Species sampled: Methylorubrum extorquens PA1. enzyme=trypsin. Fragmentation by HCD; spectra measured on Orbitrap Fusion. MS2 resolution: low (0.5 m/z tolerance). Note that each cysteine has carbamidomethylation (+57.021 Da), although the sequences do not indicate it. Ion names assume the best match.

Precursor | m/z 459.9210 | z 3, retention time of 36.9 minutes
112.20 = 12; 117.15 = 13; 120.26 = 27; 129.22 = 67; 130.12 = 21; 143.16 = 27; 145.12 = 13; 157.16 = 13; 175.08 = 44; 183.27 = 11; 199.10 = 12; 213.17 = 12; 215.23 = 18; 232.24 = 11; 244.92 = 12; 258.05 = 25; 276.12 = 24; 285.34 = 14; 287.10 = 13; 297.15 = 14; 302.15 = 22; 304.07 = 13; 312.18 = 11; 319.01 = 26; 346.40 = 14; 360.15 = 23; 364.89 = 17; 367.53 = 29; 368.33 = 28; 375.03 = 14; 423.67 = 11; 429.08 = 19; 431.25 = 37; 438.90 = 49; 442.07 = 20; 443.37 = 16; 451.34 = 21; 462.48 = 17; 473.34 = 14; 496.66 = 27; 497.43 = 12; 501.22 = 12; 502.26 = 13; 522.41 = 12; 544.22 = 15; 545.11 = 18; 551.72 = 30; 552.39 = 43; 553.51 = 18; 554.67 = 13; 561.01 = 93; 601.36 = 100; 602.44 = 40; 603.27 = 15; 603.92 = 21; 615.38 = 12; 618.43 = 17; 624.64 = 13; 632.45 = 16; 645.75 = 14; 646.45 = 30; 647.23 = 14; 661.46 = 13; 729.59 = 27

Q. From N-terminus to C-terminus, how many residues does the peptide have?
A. Length: 13 residues.

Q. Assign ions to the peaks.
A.
- 175.08: y1 +R
- 360.15: y3 +GK
- 431.25: y4 +A
- 601.36: y6 +GL
- 438.90: y8^2+ +FK
- 561.01: y10^2+ +ED
- 645.75: y12^2+ +GI
- 145.12: b2 +SG
- 258.05: b3 +I
- 502.26: b5 +ED

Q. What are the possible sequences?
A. SGIEDFKGLAGKR
Est. probability: 99%

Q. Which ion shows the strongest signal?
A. m/z 601.36 = y6; the last 6 residues (GLAGKR), charge 1+.

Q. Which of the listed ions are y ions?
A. y1, y3, y4, y6, y8, y10 and y12.

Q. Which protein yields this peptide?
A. ABC transporter substrate-binding protein (KEC54_19175, A0AAX3WB01), residues 148 to 160 (other genes whose proteins hold it: 1).

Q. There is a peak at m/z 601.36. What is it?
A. The peak at m/z 601.36 is the ion y6, which here means the last 6 residues (GLAGKR), charge 1+.